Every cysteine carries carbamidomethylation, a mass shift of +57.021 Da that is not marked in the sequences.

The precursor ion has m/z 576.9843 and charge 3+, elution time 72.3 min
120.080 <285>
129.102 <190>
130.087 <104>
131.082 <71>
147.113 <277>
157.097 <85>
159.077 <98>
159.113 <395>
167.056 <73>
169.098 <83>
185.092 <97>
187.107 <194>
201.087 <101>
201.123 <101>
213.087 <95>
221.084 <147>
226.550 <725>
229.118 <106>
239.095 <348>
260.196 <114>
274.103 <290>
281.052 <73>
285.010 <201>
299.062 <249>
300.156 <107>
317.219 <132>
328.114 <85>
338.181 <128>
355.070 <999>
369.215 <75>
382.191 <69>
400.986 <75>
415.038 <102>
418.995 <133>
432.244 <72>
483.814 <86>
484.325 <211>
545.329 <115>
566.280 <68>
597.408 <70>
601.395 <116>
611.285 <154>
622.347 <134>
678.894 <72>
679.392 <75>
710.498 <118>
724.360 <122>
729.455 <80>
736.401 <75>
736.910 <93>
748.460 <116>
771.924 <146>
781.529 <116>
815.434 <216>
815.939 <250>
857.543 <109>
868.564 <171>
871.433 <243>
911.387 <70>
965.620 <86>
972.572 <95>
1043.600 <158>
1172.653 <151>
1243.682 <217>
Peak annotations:
147.11,y1
260.20,y2
317.22,y3
159.11,y3 2+
432.24,y4
545.33,y5
729.46,y7
857.54,y8
972.57,y9
1043.60,y10
1172.65,y11
1243.68,y12
622.35,y12 2+
678.89,y13 2+
736.40,y14 2+
771.92,y15 2+
815.43,y16 2+
187.11,b2
129.10,y1-H2O
130.09,y1-NH3
169.10,b2-H2O
274.10,int SAD
300.16,int ADI
679.39,y13 2+ 13C
815.94,y16 2+ 13C
Rank 1: VSADIAEADKAILDGLK (prob. 99%)
Mods: none
Monoisotopic mass: 1727.9305 Da
Mass error: +0.3 ppm
Intensity explained: 38%
Bond coverage: 15 of 16
Protein match: FAD/NAD-binding domain-containing protein (FOMPIDRAFT_143501, S8F254)
Residues: 469-485
Neutral mass: 1727.931 Da
Probably mixed in: SVPSALIPLVR, charge 2, m/z 576.36; its peaks: y4 484.33, y5 597.41, y7 781.53, y8 868.56, y9 965.62

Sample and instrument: Source organism: Fomitopsis pinicola. Digestion enzyme: trypsin. The spectra were recorded on Orbitrap Exploris 480.